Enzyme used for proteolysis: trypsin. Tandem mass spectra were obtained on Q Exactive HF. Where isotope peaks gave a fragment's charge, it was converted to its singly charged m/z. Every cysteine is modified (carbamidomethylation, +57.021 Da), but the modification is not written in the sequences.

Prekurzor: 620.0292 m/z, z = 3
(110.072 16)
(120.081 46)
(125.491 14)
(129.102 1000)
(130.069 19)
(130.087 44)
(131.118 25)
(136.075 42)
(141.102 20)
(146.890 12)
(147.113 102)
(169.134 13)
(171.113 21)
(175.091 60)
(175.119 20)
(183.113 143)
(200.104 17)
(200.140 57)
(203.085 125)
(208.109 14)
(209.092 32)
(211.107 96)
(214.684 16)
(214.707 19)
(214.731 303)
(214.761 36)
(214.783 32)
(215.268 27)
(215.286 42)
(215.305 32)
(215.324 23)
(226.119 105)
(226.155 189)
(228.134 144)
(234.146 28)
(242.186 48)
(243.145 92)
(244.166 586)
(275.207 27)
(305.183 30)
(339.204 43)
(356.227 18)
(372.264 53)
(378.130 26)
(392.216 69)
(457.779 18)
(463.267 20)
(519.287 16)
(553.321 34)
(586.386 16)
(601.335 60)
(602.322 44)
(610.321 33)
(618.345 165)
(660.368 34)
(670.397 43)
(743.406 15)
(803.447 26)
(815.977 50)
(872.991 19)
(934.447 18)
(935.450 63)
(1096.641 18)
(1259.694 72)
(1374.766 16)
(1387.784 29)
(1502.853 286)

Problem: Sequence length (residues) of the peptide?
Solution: 16 residues.

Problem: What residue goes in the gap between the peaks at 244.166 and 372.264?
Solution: Observed difference: 128.098. Matching residue: lysine (K). Residue mass: 128.095.

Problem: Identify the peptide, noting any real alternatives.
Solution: LNKYGRPLLGCTIKPK
Estimated probability: 0.99

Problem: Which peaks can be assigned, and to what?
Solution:
129.102 y1-H2O+
130.087 y1-NH3+
136.075 imm(Y)
147.113 y1+
200.140 a2+
211.107 b2-NH3+
226.155 y2-H2O+
228.134 b2+
244.166 y2+
339.204 b3-NH3+
356.227 b3+
372.264 y3+
463.267 b8-NH3++
519.287 b4+
586.386 y5+
670.397 y12++
743.406 y13-NH3++
803.447 y7+
815.977 y14++
872.991 y15++
1502.853 y13+

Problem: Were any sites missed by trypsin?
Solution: n = 1; after K3.

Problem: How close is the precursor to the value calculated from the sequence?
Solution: With a calculated m/z of 620.0292, the error comes to 0.0 ppm.